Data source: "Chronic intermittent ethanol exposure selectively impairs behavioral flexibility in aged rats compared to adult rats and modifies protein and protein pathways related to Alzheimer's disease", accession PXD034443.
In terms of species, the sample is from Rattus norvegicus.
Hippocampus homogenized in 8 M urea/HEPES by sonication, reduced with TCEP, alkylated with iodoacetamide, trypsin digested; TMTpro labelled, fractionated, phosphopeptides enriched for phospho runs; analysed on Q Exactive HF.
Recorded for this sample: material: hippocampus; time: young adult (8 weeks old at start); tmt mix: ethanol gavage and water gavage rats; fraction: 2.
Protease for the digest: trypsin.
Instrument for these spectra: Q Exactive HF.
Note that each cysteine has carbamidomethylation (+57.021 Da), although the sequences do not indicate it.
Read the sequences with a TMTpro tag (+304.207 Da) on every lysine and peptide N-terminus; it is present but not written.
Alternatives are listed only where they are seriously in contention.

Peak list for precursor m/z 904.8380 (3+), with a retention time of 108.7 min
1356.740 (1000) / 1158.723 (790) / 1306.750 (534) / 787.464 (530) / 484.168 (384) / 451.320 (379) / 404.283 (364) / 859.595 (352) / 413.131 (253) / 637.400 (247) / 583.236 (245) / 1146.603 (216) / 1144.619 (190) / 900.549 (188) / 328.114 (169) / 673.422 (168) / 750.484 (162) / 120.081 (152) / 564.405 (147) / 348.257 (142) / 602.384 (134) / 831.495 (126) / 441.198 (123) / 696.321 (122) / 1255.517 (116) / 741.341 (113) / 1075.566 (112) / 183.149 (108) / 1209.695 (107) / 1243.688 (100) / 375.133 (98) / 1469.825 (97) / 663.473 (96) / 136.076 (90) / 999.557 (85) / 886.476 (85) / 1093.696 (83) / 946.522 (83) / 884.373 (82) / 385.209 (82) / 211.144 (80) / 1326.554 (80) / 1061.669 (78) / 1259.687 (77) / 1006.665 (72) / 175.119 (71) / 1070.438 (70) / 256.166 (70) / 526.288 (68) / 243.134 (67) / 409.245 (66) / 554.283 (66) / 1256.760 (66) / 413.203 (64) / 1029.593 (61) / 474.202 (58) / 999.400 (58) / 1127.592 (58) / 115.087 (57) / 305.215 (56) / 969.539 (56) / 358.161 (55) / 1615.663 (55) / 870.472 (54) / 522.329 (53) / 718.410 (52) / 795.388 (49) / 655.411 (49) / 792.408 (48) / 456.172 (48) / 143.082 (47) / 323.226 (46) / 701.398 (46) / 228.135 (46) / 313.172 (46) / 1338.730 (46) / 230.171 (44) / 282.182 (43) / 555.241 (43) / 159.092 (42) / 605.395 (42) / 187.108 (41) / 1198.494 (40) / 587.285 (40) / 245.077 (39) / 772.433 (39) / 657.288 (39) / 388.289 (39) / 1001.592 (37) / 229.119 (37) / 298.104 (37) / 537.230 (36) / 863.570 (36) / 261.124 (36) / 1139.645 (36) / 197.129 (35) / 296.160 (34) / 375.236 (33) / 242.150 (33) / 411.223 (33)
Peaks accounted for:
| m/z | ion |
|---|---|
| 175.119 | y1 |
| 282.182 | internal PLA |
| 305.215 | cleaved tag |
| 358.161 | internal LED |
| 375.236 | y3 |
| 404.283 | b1 |
| 411.223 | internal PLAE |
| 602.384 | b3 |
| 655.411 | b4-18 |
| 673.422 | b4 |
| 718.410 | y6 |
| 787.464 | b5 |
| 831.495 | y7 |
| 900.549 | b6 |
| 946.522 | y8 |
| 1001.592 | a7 |
| 1029.593 | b7 |
| 1075.566 | y9 |
| 1127.592 | b8-17 |
| 1144.619 | b8 |
| 1146.603 | y10 |
| 1243.688 | b9 |
| 1259.687 | y11 |
| 1338.730 | y12-18 |
| 1356.740 | y12 |
| 1469.825 | y13 |
ID: VPTANLEDVLPLAEDLTEILSR (99%)
Modifications: only the fixed ones
Elemental formula: C114[13C]7H203N27[15N]2O40
Bonds covered: 17 of 21
Source protein: Vitamin D-binding protein (Gc, P04276)
Position in protein: 243-264
Organism: Rattus norvegicus
Precursor neutral mass: 2711.492 Da